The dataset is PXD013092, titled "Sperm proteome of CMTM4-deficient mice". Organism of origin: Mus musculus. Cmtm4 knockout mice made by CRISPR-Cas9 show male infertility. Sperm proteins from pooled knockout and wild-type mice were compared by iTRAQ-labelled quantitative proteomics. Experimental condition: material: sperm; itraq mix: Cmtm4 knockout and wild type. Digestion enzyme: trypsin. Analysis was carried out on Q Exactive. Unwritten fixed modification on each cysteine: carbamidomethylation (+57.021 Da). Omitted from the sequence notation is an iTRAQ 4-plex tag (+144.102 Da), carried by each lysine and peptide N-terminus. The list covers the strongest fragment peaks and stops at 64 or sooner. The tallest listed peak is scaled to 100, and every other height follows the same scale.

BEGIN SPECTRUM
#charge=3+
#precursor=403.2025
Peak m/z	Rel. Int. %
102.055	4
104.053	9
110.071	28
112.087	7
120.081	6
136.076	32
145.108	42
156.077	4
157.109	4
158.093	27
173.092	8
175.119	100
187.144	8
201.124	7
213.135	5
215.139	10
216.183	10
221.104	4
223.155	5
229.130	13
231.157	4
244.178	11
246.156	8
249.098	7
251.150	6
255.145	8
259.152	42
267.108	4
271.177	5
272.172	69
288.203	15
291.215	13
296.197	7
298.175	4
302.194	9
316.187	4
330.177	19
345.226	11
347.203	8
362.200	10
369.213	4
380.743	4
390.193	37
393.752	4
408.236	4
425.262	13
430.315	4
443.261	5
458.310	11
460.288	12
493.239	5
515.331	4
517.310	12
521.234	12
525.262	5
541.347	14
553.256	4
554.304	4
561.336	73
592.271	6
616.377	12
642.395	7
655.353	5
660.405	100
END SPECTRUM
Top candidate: NMYTEHLR
Match probability: 0.90
Alternatives: n/a
Modified residues: only the fixed ones
Precursor error: -6.7 ppm
Matched intensity: 42%
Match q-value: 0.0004
Labelled peaks:
175.119 y1
145.108 cleaved tag
259.152 b1
390.193 b2
136.076 immonium Y
110.071 immonium H
158.093 y1-NH3
288.203 y2
425.262 y3
362.200 a2
104.053 immonium M
112.087 immonium R-NH3
213.135 y3++
271.177 y2-NH3
655.353 y5
525.262 a3
554.304 y4
231.157 a1
553.256 b3
102.055 immonium E
408.236 y3-NH3
157.109 y1-H2O